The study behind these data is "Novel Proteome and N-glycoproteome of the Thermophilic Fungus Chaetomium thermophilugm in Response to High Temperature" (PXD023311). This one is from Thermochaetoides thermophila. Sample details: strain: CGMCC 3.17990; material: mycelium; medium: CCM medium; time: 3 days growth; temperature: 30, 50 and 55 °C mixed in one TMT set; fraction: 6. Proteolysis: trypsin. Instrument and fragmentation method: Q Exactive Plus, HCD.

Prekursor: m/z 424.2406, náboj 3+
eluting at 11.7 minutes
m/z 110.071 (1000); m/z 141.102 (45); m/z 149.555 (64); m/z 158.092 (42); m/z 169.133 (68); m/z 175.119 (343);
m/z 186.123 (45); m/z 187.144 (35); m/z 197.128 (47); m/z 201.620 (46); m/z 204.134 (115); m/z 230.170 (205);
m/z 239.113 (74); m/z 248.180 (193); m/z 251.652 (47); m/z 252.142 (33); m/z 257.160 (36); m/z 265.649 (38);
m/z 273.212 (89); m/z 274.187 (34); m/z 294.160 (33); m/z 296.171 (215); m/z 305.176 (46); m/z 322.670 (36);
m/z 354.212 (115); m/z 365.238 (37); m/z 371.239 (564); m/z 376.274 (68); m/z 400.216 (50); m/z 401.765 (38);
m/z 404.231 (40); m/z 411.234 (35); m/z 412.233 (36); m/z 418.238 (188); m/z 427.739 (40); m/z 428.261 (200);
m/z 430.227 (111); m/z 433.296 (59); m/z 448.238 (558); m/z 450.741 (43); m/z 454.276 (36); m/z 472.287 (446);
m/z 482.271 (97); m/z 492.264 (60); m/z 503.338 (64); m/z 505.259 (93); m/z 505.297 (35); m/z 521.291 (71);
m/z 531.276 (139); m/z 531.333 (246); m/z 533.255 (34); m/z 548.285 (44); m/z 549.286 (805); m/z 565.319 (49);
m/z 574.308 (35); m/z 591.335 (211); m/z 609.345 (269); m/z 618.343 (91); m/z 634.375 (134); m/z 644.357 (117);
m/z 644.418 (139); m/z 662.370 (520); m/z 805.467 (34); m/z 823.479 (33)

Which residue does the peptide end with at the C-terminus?
Arginine, symbol R.

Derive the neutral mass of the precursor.
Take the m/z, subtract 1.00728, multiply what remains by 3, and you get 1269.700 Da.

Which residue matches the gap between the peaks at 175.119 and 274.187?
A gap of 99.068 fits valine (V), residue mass 99.068.

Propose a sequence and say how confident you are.
(+229.16)-W(+31.99)TLHTPVR (confidence 90%)

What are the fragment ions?
110.071 Imm-H | 549.286 b2 | 371.239 y3 | 448.238 b1 | 662.370 b3 | 472.287 y4 | 175.119 y1 | 609.345 y5 | 296.171 y5-H2O 2+ | 591.335 y5-H2O | 230.170 intact tag | 418.238 p-H2O 3+ | 531.276 b2-H2O | 634.375 a3 | 644.357 b3-H2O | 354.212 y3-NH3 | 239.113 int HT | 521.291 a2 | 169.133 int PV-CO | 400.216 b4 2+ | 197.128 int PV | 305.176 y5 2+ | 186.123 y3 2+ | 450.741 b5 2+ | 158.092 y1-NH3 | 257.160 y2-NH3 | 454.276 y4-H2O | 274.187 y2 | 805.467 y7-H2O | 823.479 y7